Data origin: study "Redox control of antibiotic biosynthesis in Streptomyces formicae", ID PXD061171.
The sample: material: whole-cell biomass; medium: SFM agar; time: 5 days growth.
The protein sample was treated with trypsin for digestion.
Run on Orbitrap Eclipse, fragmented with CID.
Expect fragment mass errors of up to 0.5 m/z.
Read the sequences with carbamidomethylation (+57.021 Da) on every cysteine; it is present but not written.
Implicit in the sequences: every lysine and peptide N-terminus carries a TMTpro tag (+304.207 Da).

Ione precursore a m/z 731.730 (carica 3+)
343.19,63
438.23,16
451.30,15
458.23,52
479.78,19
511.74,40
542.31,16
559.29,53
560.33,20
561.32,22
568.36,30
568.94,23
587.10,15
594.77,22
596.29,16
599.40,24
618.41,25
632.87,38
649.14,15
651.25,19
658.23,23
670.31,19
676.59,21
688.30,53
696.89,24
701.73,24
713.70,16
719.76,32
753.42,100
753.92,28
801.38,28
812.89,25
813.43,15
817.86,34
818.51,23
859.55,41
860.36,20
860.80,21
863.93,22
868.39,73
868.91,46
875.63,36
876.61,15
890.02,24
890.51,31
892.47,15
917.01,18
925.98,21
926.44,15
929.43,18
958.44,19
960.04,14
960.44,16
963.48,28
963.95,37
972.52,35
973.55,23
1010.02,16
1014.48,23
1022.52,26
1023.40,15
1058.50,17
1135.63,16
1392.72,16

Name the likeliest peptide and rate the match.
1. ITAEGVFLEQLETDPAR (prob. 99%)

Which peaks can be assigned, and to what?
343.19	y3
458.23	y4
559.29	y5
560.33	y5 isotope
568.36	b8(2+)
632.87	b9(2+)
670.31	y6-H2O
688.30	y6
696.89	b10(2+)
753.42	b11(2+)
801.38	y7
817.86	b12(2+)
859.55	b13-H2O(2+)
868.39	b13(2+)
875.63	b6
876.61	b6 isotope
917.01	b14-H2O(2+)
925.98	b14(2+)
929.43	y8
1010.02	b16(2+)
1022.52	b7
1023.40	b7 isotope
1058.50	y9
1135.63	b8
1392.72	b10

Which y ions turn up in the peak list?
y3, y4, y5, y6, y7, y8 and y9.

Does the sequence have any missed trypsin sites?
The peptide contains none.

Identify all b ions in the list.
b6, b7, b8, b9, b10, b11, b12, b13, b14 and b16.